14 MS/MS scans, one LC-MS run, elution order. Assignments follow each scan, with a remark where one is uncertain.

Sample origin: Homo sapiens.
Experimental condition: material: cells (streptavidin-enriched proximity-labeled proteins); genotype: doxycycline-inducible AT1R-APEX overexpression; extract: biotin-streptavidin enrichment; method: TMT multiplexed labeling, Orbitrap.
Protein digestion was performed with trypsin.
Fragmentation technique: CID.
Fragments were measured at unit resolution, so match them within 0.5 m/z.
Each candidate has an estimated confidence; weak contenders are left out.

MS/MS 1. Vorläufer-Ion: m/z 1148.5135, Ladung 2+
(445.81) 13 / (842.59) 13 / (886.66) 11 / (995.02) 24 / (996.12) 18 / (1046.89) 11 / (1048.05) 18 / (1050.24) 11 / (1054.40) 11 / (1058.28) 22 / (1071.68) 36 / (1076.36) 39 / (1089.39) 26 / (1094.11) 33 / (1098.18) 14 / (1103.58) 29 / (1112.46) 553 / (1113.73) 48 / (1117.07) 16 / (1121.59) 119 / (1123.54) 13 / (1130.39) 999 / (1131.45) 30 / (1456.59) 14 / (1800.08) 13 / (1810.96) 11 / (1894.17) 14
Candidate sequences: none found

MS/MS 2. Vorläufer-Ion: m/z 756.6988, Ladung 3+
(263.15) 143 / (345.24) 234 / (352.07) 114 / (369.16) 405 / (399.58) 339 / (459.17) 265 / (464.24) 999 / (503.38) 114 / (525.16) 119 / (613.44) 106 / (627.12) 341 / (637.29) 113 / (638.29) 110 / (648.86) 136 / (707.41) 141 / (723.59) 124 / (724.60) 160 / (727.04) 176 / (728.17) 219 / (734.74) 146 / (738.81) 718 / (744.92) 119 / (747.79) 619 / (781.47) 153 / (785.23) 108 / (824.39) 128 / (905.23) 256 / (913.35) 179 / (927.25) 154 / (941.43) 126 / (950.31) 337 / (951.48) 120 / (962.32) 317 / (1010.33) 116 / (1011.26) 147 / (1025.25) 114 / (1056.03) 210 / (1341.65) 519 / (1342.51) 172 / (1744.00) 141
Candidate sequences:
1. (+229.16)-DNPATGQQNADEGSERPPR	high
Modifications: a TMT 6/10/11-plex tag on the N-terminus
Molecular formula: C88[13C]4H147N30[15N]O36
Order not fixed by the main ion series: P3-A4, Q8-D11, G13-E15, P17-R19
Ion assignments:
263.15: y4++
345.24: b1
352.07: y3-NH3
369.16: y3
399.58: y7++
459.17: b2
464.24: y8++
525.16: y4
627.12: b4
637.29: y5-NH3
727.04: b12-H2O++
728.17: b5
781.47: y7-NH3
785.23: b6
905.23: y17++
913.35: b7
927.25: y8
941.43: b16-H2O++
950.31: b16++
962.32: y18++
1341.65: b11
1342.51: b11 M+1

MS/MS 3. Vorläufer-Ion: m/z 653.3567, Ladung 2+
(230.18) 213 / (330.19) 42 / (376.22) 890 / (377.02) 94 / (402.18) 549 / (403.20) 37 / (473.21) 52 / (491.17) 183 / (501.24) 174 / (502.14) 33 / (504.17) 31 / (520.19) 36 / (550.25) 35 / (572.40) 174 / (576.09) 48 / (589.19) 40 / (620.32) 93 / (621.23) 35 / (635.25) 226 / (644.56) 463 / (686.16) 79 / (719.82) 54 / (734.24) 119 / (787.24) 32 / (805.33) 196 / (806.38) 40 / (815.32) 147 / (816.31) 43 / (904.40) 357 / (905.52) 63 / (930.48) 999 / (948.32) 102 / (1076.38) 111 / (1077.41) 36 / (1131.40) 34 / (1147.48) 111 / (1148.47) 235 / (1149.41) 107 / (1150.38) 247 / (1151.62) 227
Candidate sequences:
1. (+229.16)-GDVANEDK(+229.16)	high
Modifications: a TMT 6/10/11-plex tag on the N-terminus and a TMT 6/10/11-plex tag on K8
Molecular formula: C49[13C]8H94N12[15N]2O20
Order not fixed by the main ion series: G1-D2
Ion assignments:
376.22: y1
402.18: b2
491.17: y2
501.24: b3
502.14: b3 M+1
572.40: b4
620.32: y3
621.23: y3 M+1
644.56: precursor-H2O++
686.16: b5
734.24: y4
805.33: y5
806.38: y5 M+1
815.32: b6
816.31: b6 M+1
904.40: y6
905.52: y6 M+1
930.48: b7

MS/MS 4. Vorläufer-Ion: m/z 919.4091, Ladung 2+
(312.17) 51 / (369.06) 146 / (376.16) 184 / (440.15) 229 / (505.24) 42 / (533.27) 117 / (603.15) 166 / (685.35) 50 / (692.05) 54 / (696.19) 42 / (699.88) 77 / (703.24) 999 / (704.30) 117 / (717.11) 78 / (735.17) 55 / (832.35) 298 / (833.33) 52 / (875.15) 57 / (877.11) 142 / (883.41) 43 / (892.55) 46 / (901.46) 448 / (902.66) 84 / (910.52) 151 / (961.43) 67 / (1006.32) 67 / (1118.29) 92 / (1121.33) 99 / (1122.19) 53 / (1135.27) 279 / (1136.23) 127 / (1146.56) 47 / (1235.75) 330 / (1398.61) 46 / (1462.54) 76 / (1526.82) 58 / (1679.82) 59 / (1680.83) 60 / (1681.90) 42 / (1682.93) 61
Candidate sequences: no confident match

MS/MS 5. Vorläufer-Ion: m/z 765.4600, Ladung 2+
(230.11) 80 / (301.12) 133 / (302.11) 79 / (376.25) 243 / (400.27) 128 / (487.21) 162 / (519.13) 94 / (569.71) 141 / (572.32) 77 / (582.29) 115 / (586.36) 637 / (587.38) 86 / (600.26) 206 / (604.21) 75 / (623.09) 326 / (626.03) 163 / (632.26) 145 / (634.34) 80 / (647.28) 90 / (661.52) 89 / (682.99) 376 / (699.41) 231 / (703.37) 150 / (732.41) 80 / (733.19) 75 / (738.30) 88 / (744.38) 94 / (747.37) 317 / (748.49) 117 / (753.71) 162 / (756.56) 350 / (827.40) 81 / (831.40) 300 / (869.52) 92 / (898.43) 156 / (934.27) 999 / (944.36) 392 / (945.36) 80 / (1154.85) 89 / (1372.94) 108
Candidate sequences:
1. (+229.16)-EC(+57.02)IAQLPLK(+229.16)	high
Modifications: a TMT 6/10/11-plex tag on the N-terminus, carbamidomethylation on C2 and a TMT 6/10/11-plex tag on K9
Molecular formula: C63[13C]8H122N14[15N]2O18S
Order not fixed by the main ion series: E1-C2, P7-L8
Ion assignments:
376.25: y1
519.13: b2
586.36: y3
587.38: y3 M+1
604.21: a3
632.26: b3
699.41: y4
703.37: b4
756.56: precursor-H2O++
827.40: y5
831.40: b5
898.43: y6
944.36: b6
945.36: b6 M+1

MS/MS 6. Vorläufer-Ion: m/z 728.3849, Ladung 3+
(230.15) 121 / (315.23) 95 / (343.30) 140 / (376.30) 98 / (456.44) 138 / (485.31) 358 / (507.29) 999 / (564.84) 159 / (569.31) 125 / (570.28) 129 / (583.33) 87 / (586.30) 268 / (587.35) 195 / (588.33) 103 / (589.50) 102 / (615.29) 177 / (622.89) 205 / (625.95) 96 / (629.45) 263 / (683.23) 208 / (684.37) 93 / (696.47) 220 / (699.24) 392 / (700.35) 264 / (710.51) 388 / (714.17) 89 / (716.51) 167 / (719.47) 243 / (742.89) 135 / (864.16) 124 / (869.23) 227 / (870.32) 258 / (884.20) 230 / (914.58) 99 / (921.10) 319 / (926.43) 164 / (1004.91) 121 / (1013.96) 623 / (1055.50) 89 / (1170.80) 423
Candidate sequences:
1. (+229.16)-LLGGLGGEEDTGRPWGPSR	high
Modifications: a TMT 6/10/11-plex tag on the N-terminus
Molecular formula: C92[13C]4H152N27[15N]O30
Order not fixed by the main ion series: L5-E8, T11-R13, P14-S18
Ion assignments:
315.23: a1
343.30: b1
456.44: b2
485.31: a3
507.29: y9++
564.84: y10++
570.28: b4
586.30: b10++
629.45: y11++
699.24: y6
742.89: b13++
921.10: y18++
926.43: b8
1004.91: b18++
1055.50: b9
1170.80: b10

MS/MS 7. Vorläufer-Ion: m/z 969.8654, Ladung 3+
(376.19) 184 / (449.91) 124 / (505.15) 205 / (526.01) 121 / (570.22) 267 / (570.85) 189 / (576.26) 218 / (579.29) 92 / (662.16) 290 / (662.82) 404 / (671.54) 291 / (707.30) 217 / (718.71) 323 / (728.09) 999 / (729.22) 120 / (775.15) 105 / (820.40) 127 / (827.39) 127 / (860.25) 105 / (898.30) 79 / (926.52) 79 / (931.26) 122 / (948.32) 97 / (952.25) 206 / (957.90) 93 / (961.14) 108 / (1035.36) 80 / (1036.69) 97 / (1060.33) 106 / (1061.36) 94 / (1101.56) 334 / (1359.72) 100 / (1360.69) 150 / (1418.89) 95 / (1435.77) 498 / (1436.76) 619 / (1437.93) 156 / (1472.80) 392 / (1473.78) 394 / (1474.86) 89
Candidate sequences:
1. (+229.16)-ATSGPAIASTATTLPTTTSQLMAEK(+229.16)	fairly high
Modifications: a TMT 6/10/11-plex tag on the N-terminus and a TMT 6/10/11-plex tag on K25
Molecular formula: C119[13C]8H217N29[15N]2O43S
Order not fixed by the main ion series: A1-I7, S9-A11, P15-S19
Ion assignments:
376.19: y1
449.91: b8++
505.15: y2
576.26: y3
579.29: b11++
671.54: b13-H2O++
707.30: y4
718.71: y11++
728.09: b14-H2O++
775.15: y12++
820.40: y5
827.39: b7
898.30: b8
948.32: y6
1035.36: y7 or b20-H2O++
1101.56: b21++
1359.72: b13
1435.77: y11
1472.80: b14
1473.78: b14 M+1

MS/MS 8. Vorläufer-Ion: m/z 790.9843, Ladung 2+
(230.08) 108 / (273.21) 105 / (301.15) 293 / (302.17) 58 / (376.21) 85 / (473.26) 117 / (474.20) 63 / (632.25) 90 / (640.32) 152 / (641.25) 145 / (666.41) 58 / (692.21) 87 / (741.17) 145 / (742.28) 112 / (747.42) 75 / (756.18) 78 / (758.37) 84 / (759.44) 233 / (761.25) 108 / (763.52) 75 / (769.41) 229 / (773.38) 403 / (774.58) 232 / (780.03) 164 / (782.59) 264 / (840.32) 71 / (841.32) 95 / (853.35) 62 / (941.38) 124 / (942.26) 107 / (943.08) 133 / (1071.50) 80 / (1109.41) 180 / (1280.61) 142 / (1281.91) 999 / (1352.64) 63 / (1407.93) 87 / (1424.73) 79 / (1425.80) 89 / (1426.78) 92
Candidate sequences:
1. (+229.16)-APLETPTQLLLR	fairly high
Modifications: a TMT 6/10/11-plex tag on the N-terminus
Molecular formula: C69[13C]4H126N17[15N]O20
Order not fixed by the main ion series: P2-E4, P6-R12
Ion assignments:
273.21: a1
301.15: b1
640.32: b4
741.17: b5
840.32: y7
941.38: y8
1280.61: y11

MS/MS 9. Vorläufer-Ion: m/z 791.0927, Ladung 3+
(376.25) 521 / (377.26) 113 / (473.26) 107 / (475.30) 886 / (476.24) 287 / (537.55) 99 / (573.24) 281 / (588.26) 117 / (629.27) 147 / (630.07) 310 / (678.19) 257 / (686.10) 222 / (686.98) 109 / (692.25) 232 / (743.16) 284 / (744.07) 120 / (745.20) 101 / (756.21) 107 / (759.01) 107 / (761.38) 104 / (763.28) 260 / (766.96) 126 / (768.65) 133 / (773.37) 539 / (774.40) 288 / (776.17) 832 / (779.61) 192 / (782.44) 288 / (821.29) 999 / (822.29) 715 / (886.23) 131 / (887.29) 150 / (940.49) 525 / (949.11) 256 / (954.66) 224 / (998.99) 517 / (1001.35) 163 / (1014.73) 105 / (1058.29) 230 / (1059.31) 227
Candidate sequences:
1. (+229.16)-ASQSRQSGLIGC(+57.02)MSFGVK(+229.16)	low
2. (+229.16)-YLDSIPPGQYMDSSLVK(+229.16)	very low
Ion assignments for the first candidate:
376.25: y1
377.26: y1 M+1
475.30: y2
476.24: y2 M+1
573.24: b9++
629.27: b10++
743.16: y12++
887.29: b6
949.11: b16++
998.99: b17++

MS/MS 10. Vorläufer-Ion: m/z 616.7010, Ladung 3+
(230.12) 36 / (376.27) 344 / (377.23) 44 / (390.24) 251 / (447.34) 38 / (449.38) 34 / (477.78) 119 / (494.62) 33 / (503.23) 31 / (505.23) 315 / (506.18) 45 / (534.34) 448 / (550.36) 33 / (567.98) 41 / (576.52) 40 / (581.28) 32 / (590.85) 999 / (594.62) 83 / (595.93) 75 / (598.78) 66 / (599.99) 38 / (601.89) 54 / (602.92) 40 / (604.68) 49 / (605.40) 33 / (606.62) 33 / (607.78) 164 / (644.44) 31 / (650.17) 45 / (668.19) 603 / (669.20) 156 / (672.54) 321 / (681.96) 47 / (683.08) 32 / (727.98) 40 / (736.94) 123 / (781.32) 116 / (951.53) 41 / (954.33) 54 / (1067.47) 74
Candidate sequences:
1. (+229.16)-EPLNTIGLIYEK(+229.16)	high
Modifications: a TMT 6/10/11-plex tag on the N-terminus and a TMT 6/10/11-plex tag on K12
Molecular formula: C80[13C]8H144N16[15N]2O24
Order not fixed by the main ion series: E1-I6
Ion assignments:
376.27: y1
377.23: y1 M+1
449.38: b6++
477.78: b7++
505.23: y2
506.18: y2 M+1
534.34: b8++
590.85: b9++
650.17: y3-H2O
668.19: y3
669.20: y3 M+1
672.54: b10++
727.98: b11-H2O++
736.94: b11++
781.32: y4
951.53: y6
954.33: b7
1067.47: b8

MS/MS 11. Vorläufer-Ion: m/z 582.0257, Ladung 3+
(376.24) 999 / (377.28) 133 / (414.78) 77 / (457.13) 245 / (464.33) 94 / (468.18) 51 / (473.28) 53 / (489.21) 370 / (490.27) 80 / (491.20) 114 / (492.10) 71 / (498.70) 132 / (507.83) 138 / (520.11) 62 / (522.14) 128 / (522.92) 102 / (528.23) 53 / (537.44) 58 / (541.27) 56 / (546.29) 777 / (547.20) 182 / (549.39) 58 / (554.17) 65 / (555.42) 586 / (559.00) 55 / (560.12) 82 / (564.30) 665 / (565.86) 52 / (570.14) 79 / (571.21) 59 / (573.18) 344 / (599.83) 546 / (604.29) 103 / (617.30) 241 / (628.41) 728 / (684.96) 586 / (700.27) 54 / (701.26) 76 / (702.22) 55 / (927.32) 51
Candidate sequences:
1. (+229.16)-EDQILVSLAGLK(+229.16)	fairly high
Modifications: a TMT 6/10/11-plex tag on the N-terminus and a TMT 6/10/11-plex tag on K12
Molecular formula: C73[13C]8H140N16[15N]2O23
Order not fixed by the main ion series: E1-V6
Ion assignments:
376.24: y1
377.28: y1 M+1
464.33: b6++
489.21: y2
490.27: y2 M+1
498.70: b7-H2O++
507.83: b7++
528.23: y3-H2O
546.29: y3
547.20: y3 M+1
555.42: b8-H2O++
564.30: b8++
599.83: b9++
617.30: y4
628.41: b10++
684.96: b11++
927.32: b6

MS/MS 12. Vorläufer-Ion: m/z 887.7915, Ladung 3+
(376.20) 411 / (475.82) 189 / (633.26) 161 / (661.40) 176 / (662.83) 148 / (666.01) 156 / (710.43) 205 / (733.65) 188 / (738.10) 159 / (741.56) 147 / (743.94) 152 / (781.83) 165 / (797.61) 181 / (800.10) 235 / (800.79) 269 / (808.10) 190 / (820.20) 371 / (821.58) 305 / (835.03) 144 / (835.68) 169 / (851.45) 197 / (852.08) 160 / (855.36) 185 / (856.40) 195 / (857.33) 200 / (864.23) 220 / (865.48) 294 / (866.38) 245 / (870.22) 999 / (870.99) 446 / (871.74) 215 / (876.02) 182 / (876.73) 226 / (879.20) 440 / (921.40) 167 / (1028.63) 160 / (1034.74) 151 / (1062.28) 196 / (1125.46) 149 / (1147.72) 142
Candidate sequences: unknown

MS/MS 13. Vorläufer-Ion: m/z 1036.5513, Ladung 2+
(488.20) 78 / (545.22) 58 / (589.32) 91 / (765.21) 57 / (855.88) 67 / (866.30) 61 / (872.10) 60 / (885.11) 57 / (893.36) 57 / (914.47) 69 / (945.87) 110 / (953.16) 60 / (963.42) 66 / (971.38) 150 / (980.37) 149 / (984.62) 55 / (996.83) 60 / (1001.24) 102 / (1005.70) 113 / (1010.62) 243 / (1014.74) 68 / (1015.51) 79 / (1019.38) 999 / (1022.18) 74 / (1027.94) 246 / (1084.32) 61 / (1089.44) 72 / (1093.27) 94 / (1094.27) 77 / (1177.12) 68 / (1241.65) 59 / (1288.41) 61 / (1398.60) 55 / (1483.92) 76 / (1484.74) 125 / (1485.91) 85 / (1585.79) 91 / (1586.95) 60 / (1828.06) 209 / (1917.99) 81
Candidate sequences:
1. (+229.16)-EETPFFLLTGYALDAR	fairly high
Modifications: a TMT 6/10/11-plex tag on the N-terminus
Molecular formula: C94[13C]4H147N20[15N]O28
Order not fixed by the main ion series: E1-E2, P4-F6, G10-Y11, A12-R16
Ion assignments:
488.20: b2
545.22: y5
589.32: b3
765.21: y7
866.30: y8
963.42: b6-NH3
980.37: b6
1093.27: b7
1094.27: b7 M+1
1483.92: y13

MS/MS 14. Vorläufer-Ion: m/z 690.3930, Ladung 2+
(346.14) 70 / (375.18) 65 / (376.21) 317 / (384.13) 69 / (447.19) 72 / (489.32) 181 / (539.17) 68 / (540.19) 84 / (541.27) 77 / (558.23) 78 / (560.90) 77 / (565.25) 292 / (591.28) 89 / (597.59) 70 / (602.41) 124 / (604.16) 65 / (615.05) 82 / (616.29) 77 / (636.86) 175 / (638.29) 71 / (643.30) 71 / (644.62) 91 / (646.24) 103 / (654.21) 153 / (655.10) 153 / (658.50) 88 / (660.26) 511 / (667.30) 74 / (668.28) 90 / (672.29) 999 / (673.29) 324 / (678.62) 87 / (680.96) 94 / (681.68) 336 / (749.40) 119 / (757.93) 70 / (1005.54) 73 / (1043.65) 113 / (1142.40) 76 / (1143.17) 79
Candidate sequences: no peptide assigned